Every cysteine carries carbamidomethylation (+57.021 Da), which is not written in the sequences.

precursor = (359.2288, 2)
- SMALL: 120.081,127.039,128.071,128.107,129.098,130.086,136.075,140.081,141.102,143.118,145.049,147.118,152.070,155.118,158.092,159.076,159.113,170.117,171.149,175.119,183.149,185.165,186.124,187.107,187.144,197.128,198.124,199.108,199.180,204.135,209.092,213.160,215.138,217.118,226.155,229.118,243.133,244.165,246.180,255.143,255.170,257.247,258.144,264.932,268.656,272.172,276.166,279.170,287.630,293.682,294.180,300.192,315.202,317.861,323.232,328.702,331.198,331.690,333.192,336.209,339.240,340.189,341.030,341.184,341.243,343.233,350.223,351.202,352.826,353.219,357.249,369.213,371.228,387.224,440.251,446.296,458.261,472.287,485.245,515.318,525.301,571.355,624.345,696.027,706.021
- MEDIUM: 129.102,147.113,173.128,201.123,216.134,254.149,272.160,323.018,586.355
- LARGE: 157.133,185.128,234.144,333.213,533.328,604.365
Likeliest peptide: LASIVSK (prob. 99%)
PTMs: none
Molecular formula: C32H60N8O10
Precursor mass error: -0.3 ppm
Explained intensity: 81%
Bond coverage: 6 of 6
Protein match: Large ribosomal subunit protein uL13 (RPL16A, Q5AB87)
Observed mass: 716.443 Da
Identified fragments: 129.102 is y1-H2O | 130.086 is y1-NH3 | 147.113 is y1 | 157.133 is a2 | 159.076 is AS internal | 159.113 is VS-CO internal | 173.128 is SI-CO internal | 185.128 is b2 | 185.165 is IV-CO internal | 187.107 is VS internal | 201.123 is SI internal | 213.160 is IV internal | 215.138 is y4-NH3^2 | 216.134 is y2-H2O | 217.118 is y2-NH3 | 234.144 is y2 | 244.165 is a3 | 254.149 is b3-H2O | 272.160 is b3 | 293.682 is y6-H2O^2 | 300.192 is SIV internal | 315.202 is y3-H2O | 333.213 is y3 | 350.223 is prec-H2O^2 | 371.228 is ASIV internal | 387.224 is SIVS internal | 446.296 is y4 | 515.318 is y5-H2O | 533.328 is y5 | 586.355 is y6-H2O | 604.365 is y6

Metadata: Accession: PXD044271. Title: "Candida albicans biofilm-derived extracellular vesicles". The analysed material came from Candida albicans. Sample conditions: strain: SC5314; material: biofilm-derived extracellular vesicles; medium: RPMI 1640 with HEPES; time: 48 h biofilm growth. The peptides come from proteins digested with trypsin. What were the spectra measured on? Q Exactive HF.